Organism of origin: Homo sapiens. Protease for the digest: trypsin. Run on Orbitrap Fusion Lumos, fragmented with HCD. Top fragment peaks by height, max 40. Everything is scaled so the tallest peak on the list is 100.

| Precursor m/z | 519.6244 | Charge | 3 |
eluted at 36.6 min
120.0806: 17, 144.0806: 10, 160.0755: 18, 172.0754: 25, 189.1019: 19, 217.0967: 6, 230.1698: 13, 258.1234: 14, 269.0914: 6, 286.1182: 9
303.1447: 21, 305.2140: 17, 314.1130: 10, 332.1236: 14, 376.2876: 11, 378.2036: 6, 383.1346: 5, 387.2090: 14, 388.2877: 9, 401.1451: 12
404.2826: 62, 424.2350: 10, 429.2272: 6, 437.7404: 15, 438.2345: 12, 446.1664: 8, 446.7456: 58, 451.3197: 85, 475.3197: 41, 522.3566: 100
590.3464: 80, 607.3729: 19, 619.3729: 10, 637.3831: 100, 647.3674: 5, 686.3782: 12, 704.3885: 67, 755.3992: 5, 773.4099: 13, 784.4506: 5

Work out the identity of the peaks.
120.08 is imm F | 189.10 is S[Dehydrated]F-CO internal | 217.10 is S[Dehydrated]F internal | 305.21 is tag ion | 314.11 is S[Dehydrated]FD-H2O internal | 332.12 is S[Dehydrated]FD internal | 376.29 is a1 | 404.28 is b1 | 446.17 is DNS[Dehydrated]F internal | 451.32 is y1 | 475.32 is b2 | 522.36 is y2 | 590.35 is b3 | 619.37 is y3-H2O | 637.38 is y3 | 686.38 is b4-H2O | 704.39 is b4 | 755.40 is b5-H2O | 773.41 is b5 | 784.45 is y4

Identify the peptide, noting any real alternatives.
[TMTpro]-VADNS[Dehydrated]FDAK[TMTpro] (90%)

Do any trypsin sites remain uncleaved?
Zero missed sites.